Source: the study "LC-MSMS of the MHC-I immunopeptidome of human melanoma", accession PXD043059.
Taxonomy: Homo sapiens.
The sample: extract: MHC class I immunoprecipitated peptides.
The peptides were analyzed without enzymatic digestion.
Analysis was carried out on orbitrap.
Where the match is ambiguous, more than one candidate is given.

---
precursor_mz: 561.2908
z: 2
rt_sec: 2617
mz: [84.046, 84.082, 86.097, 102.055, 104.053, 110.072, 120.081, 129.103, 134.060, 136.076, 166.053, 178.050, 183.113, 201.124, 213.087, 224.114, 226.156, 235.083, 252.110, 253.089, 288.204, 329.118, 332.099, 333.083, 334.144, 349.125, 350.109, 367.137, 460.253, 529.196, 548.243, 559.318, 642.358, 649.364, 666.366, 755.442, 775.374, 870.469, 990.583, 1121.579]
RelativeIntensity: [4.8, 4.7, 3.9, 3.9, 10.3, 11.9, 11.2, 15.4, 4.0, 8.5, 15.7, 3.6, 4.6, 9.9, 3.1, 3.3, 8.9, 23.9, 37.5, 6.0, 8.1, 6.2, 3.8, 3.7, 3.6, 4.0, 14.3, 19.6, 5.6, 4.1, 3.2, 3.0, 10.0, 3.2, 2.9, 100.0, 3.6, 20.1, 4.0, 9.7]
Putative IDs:
#1 NHDPVVGDRL, 99%
PTMs: none
Elemental formula: C47H76N16O16
Calculated monoisotopic mass: 1120.5625 Da
Explained intensity: 63%
Cleavages seen: 5 of 9
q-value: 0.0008
Observed mass: 1120.567 Da
Residues whose order the peaks leave open: N1-H2, P4-V5, G7-D8, R9-L10
Ion assignments:
m/z 288.204: y2+ +RL
m/z 460.253: y4+ +GD
m/z 559.318: y5+ +V
m/z 755.442: y7+ +PV
m/z 870.469: y8+ +D
m/z 252.110: b2+ +NH
m/z 367.137: b3+ +D
m/z 235.083: b2-NH3+
m/z 349.125: b3-H2O+
m/z 350.109: b3-NH3+
m/z 224.114: a2+
m/z 1121.579: precursor+
m/z 213.087: DP internal
m/z 86.097: imm L/I
m/z 110.072: imm H